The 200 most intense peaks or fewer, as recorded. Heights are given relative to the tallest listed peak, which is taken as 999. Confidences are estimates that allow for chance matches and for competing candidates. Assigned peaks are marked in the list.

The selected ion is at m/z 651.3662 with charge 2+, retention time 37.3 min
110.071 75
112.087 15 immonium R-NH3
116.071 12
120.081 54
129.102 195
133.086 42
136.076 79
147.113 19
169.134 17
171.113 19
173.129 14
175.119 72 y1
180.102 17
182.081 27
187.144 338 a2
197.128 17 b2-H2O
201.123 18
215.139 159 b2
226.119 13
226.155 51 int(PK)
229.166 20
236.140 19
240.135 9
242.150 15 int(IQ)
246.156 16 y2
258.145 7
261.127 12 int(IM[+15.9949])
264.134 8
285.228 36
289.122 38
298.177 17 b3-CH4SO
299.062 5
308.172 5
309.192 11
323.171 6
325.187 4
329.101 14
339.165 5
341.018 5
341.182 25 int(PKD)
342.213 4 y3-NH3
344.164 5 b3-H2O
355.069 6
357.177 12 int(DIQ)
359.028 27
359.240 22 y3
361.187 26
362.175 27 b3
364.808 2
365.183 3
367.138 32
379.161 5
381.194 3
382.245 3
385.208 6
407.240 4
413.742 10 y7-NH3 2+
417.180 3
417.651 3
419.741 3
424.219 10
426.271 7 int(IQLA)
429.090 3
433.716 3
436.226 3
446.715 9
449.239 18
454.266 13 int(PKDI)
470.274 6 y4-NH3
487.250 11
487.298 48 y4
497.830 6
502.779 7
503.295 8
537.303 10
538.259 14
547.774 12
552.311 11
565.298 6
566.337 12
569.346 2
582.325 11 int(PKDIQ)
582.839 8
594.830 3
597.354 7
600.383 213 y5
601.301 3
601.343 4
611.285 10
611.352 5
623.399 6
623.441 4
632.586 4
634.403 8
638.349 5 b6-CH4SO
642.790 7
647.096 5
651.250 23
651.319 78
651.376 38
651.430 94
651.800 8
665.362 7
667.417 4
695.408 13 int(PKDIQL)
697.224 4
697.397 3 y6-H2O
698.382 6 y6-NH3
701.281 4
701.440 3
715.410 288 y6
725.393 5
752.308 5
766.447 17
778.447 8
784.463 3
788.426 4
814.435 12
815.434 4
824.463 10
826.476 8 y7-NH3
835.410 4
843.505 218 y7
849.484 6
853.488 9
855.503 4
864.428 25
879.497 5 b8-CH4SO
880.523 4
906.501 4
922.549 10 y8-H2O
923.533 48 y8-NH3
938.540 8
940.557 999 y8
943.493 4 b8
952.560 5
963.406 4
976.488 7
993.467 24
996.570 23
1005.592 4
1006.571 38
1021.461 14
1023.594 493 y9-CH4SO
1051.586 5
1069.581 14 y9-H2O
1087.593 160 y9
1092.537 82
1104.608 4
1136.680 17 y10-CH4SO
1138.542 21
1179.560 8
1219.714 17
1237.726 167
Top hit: TIM[+15.9949]PKDIQLAR, 0.99
PTMs: oxidation on M3 | Chemical formula: C56H100N16O17S | Error: +0.4 ppm | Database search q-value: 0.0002 | Measured neutral mass: 1300.718 Da | Residues the ladder does not order: T1-I2

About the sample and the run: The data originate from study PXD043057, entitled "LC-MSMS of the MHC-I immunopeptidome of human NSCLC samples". Sample: Homo sapiens. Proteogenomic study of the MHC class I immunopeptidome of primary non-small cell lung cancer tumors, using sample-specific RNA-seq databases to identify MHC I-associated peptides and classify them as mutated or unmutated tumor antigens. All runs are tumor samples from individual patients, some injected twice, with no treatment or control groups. There was no protease digestion in this experiment. Acquired on orbitrap.